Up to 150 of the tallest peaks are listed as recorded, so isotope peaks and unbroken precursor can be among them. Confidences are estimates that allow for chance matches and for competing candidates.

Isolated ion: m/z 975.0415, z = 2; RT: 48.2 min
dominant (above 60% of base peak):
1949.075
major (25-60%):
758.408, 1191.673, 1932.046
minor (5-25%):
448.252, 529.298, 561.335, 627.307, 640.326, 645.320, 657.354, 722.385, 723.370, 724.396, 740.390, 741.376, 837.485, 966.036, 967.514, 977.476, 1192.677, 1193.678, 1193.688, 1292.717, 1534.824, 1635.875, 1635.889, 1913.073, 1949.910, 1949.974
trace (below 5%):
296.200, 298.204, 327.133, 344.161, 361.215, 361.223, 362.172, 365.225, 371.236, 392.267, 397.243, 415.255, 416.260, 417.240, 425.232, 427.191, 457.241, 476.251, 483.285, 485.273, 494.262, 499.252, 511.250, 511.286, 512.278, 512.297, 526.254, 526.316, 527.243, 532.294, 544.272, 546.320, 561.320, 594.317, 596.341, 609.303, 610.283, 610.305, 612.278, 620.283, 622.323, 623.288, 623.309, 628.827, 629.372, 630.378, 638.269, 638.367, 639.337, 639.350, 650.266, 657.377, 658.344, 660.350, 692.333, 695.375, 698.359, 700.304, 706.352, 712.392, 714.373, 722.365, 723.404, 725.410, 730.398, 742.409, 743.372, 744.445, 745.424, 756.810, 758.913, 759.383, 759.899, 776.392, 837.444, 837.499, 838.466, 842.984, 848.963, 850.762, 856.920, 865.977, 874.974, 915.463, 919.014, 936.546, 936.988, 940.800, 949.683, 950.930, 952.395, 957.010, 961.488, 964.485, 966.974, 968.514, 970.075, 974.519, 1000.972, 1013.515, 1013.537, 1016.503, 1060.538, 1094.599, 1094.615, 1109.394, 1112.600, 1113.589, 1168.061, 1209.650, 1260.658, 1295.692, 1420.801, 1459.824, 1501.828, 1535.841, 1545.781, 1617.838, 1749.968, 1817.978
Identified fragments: 361.22 (y3), 448.25 (y4), 561.34 (y5), 724.40 (y6), 837.49 (y7), 936.55 (y8), 1094.62 (y10), 1191.67 (y11), 596.34 (y11²⁺), 1292.72 (y12), 1420.80 (y13), 1534.82 (y14), 1635.88 (y15), 874.97 (y16²⁺), 415.26 (b4), 529.30 (b5), 657.35 (b6), 758.41 (b7), 1013.52 (b10), 1112.60 (b11), 1501.83 (b14), 1617.84 (y15-H2O), 865.98 (y16-H2O²⁺), 1817.98 (y17-H2O), 296.20 (b3-H2O), 397.24 (b4-H2O), 511.29 (b5-H2O), 512.28 (b5-NH3), 639.35 (b6-H2O), 640.33 (b6-NH3), 740.39 (b7-H2O), 741.38 (b7-NH3), 837.44 (b8-H2O), 1094.60 (b11-H2O), 966.04 (parent-H2O²⁺), 1949.08 (parent), 457.24 (int LTNQ), 1192.68 (y11 M+1), 1193.68 (y11 M+2), 1193.69 (y11 M+2)
Proposed peptide: ISLTNQTPGTVLYISVSR (99%)
Mods: none
Molecular formula: C86H145N23O28
Monoisotopic mass: 1948.0629 Da
Error: +2.8 ppm
Intensity explained: 58%
Observed mass: 1948.068 Da

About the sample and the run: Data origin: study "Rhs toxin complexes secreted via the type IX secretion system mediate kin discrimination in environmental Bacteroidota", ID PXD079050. Species: Chryseobacterium nematophagum. Conditions of this sample: material: culture supernatant (secreted proteins); genotype: wild type; time: overnight culture; extract: TCA precipitation. Proteins were proteolysed with trypsin. The instrument was timsTOF HT.